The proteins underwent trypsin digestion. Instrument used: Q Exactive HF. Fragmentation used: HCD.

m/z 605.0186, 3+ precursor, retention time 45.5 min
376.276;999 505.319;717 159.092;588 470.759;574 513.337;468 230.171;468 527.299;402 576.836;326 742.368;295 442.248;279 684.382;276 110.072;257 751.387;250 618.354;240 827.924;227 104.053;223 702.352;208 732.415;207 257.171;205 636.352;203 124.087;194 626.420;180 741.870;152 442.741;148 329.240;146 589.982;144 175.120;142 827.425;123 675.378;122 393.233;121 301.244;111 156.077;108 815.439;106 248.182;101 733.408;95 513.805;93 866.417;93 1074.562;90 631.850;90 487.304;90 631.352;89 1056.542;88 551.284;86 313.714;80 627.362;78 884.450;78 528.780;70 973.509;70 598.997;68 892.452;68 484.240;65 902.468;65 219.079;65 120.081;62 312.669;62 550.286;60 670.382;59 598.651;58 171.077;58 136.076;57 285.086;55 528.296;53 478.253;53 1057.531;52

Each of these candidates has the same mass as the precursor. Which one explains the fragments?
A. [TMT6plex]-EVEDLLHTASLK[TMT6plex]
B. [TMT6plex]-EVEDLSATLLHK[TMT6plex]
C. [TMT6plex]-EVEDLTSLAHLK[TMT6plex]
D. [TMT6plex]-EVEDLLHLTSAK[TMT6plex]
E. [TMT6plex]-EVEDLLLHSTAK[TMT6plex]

Best fit: B
Counting the matched b and y ions gives 3 for A, 10 for B, 5 for C, 3 for D and 3 for E.

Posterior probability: 90%
Annotated peaks: 110.072 -> imm(H) | 230.171 -> cleaved tag | 257.171 -> y2^2 | 313.714 -> y3^2 | 376.276 -> y1 | 513.337 -> y2 | 626.420 -> y3 | 702.352 -> b4 | 815.439 -> b5 | 884.450 -> b6-H2O | 902.468 -> b6 | 973.509 -> b7 | 1056.542 -> b8-H2O | 1074.562 -> b8